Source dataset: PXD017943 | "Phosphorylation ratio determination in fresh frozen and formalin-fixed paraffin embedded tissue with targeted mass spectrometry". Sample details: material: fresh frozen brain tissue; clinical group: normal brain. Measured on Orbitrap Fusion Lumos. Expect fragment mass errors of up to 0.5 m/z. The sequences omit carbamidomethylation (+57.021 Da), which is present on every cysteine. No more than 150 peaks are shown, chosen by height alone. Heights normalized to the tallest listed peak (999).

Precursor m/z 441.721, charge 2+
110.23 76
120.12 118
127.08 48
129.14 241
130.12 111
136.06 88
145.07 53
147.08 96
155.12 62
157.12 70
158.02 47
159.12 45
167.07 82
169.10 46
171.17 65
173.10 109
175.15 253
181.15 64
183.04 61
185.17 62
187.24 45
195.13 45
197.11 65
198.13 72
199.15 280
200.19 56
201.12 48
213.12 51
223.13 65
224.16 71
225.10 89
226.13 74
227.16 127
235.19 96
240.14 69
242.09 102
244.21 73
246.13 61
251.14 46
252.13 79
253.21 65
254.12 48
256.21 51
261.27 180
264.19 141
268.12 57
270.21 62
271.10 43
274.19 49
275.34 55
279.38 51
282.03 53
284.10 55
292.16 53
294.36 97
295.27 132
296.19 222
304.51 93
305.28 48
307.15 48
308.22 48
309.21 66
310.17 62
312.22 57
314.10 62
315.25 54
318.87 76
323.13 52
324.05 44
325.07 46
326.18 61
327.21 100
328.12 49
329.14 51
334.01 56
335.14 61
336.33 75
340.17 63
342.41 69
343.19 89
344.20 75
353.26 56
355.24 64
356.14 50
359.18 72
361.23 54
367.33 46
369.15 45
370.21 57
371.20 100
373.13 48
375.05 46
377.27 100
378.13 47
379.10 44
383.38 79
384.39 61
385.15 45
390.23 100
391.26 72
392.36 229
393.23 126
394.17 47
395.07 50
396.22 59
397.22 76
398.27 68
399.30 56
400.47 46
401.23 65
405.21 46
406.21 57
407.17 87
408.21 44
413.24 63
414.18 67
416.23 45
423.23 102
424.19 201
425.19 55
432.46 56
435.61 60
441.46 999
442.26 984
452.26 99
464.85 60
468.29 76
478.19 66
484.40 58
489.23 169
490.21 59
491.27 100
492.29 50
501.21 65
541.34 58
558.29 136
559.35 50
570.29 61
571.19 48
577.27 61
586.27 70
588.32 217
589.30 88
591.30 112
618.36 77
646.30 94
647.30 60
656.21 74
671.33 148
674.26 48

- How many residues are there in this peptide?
  It has 7 residues.

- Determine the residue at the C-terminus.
  Lysine [K].

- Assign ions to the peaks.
  129.14 = y(1)-H2O | 147.08 = y(1) | 197.11 = b(2)-H3PO4 | 261.27 = y(2) | 295.27 = b(2) | 296.19 = b(3)-H3PO4 | 489.23 = y(4) | 490.21 = y(4) 13C | 588.32 = y(5) | 589.30 = y(5) 13C | 671.33 = y(6)-H3PO4

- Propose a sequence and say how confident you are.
  LT[Phospho]VEVNK
Estimated confidence: 85%
Runners-up: LLS[Phospho]PGTSK, probability 5%

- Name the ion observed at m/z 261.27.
  Peak m/z 261.27 -> y(2): the last 2 residues (NK), charge 1+.

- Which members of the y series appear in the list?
  y1, y2, y4 and y5.

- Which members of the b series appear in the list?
  b2.